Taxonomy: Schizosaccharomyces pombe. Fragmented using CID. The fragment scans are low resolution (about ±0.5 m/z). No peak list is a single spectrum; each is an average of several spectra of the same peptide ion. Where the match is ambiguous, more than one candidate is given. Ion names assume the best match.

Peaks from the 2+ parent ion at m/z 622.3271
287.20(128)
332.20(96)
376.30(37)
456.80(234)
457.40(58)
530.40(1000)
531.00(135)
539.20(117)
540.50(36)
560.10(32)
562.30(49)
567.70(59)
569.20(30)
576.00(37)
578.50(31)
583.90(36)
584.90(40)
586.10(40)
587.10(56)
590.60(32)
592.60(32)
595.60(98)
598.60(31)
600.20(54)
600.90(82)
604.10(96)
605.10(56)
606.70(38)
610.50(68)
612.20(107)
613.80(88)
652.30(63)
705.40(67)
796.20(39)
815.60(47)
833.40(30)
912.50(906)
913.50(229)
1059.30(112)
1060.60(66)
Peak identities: b3 = 332.20 | y3 = 376.30 | y7++ = 456.80 | y8++ = 530.40 | y4 = 539.20 | y5 = 652.30 | b6 = 705.40 | y7 = 912.50 | y7 isotope = 913.50
Sequence: IAFPYLYNSR
How sure: secure
Backbone bonds with an ion: 5 of 9 | From protein: Pre-mRNA-splicing factor spp42 (spp42, O14187) | Location: 333-342 | Organism: Schizosaccharomyces pombe | Residues the ladder does not order: I1-A2, P4-Y5, N8-R10